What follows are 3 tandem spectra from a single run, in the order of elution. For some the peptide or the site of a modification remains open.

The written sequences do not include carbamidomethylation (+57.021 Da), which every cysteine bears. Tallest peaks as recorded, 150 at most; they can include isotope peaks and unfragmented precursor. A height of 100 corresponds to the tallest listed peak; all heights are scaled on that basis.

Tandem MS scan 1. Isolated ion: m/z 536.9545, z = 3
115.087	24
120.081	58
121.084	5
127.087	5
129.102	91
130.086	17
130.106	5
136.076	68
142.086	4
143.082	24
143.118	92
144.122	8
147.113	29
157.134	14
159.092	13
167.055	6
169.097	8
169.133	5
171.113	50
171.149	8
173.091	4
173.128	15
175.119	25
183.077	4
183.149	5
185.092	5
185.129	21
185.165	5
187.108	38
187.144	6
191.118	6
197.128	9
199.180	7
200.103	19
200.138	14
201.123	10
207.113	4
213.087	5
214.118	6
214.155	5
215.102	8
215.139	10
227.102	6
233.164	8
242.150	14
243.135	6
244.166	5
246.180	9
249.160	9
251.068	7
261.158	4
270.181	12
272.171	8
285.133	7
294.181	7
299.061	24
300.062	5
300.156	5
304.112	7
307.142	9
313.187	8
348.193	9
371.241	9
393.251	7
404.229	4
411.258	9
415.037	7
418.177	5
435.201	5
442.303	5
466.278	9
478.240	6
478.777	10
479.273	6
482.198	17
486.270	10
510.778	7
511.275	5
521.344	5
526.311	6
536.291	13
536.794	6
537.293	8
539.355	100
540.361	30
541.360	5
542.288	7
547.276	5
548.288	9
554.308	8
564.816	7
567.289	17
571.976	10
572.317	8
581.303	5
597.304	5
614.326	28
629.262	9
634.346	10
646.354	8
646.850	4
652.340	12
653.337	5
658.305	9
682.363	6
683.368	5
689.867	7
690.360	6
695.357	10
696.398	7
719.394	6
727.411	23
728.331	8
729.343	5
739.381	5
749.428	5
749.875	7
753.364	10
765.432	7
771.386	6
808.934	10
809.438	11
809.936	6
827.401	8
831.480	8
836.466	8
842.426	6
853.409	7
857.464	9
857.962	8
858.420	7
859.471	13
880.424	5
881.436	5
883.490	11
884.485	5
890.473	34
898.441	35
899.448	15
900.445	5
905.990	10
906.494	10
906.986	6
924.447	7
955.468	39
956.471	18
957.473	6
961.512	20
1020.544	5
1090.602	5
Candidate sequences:
- KDDGELLALADYRK picked at isotope +2 (confidence 0.80)
Explained peaks: 129.10 y1-H2O, 136.08 imm. Y, 147.11 y1, 130.09 y1-NH3, 652.34 y5, 466.28 y3, 658.31 b6, 836.47 y7, 765.43 y6, 682.36 y12 2+, 771.39 b7, 227.10 b2-NH3, 842.43 b8, 130.11 y1-H2O 13C, 581.30 y4

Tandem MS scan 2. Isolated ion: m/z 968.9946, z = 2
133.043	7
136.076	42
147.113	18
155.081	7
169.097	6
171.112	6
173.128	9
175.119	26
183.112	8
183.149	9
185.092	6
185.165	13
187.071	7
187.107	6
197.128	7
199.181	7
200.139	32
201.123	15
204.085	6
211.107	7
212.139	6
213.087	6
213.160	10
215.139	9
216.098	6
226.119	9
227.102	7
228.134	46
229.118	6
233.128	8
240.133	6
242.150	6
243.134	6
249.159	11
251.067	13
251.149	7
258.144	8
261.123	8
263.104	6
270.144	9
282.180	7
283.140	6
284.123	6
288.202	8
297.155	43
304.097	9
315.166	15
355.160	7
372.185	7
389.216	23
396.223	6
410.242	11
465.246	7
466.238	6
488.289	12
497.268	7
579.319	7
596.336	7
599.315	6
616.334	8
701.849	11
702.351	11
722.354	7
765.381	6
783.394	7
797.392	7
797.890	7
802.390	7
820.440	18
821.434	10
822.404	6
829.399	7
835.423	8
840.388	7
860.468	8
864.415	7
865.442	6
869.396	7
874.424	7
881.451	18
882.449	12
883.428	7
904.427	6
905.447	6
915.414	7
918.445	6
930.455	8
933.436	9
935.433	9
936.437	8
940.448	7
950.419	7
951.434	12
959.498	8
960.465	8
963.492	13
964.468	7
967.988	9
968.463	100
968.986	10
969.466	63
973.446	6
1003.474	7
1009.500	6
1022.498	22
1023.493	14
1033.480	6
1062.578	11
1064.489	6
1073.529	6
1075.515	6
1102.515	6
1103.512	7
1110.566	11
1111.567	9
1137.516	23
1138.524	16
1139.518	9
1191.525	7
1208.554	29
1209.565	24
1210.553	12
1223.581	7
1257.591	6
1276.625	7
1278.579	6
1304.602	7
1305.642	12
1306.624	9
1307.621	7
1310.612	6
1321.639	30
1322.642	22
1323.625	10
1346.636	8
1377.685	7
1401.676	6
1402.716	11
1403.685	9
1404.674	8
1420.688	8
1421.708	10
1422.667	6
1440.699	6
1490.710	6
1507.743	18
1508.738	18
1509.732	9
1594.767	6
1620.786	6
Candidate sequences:
- NLSISVLADSDGFQVNQK picked at isotope +2 (confidence 0.99)
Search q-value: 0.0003
Explained peaks: 228.13 b2, 297.16 b3-H2O, 200.14 a2, 1321.64 y12, 1208.55 y11, 1209.57 y11 13C, 389.22 y3, 1137.52 y10, 1022.50 y9, 1322.64 y12 13C, 147.11 y1, 1507.74 y14, 820.44 y7, 1508.74 y14 13C, 1138.52 y10 13C, 315.17 b3, 201.12 int. LS, 1023.49 y9 13C, 185.17 int. VL-CO, 488.29 y4, 410.24 b4-H2O, 701.85 y13-H2O 2+, 702.35 y13-H2O 2+ 13C, 1402.72 y13-H2O, 213.16 int. VL, 1509.73 y14 13C2, 173.13 int. LS-CO, 1403.69 y13-NH3, 1139.52 y10 13C2, 1420.69 y13, 616.33 y5, 183.11 int. LS-H2O, 258.14 y2-NH3, 497.27 b5-H2O, 1191.53 y11-NH3, 211.11 b2-NH3, 596.34 b6-H2O, 1304.60 y12-NH3, 802.39 y15-NH3 2+, 372.19 y3-NH3, 187.07 int. AD, 599.32 y5-NH3, 1490.71 y14-NH3, 169.10 int. SV-H2O, 918.45 y8-NH3, 187.11 int. SV

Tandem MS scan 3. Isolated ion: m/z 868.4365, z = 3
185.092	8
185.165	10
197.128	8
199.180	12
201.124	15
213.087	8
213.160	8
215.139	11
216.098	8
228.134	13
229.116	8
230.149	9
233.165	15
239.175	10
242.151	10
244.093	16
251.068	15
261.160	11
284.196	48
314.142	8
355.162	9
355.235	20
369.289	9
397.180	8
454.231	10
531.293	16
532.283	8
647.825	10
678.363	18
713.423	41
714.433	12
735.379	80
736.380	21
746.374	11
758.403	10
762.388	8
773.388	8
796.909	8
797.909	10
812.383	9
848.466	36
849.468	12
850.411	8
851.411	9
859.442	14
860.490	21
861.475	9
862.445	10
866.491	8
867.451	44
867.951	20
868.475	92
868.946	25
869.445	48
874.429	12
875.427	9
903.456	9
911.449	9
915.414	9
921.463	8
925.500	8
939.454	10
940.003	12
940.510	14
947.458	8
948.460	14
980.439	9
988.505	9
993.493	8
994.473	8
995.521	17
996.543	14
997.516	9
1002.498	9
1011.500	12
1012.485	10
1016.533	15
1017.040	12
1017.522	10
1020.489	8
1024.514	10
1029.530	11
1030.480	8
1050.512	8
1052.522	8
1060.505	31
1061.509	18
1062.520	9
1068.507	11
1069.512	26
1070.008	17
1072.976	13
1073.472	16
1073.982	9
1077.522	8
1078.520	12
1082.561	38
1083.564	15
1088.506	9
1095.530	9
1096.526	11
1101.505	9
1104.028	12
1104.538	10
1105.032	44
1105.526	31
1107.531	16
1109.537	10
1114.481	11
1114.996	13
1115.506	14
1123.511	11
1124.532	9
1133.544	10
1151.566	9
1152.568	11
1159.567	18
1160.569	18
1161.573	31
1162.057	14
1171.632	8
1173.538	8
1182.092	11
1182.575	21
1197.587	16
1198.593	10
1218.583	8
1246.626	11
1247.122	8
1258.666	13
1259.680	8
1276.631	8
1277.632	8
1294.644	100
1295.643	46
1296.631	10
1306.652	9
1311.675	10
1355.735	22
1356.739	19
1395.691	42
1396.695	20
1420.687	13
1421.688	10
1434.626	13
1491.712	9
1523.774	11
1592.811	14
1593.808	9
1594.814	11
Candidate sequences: unassigned

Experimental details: The origin of the sample is Pocillopora acuta. Sample details: material: whole larvae (pool of 10); time: planula larva. The proteins were cleaved with trypsin. Acquisition details: instrument Q Exactive HF, fragmentation HCD.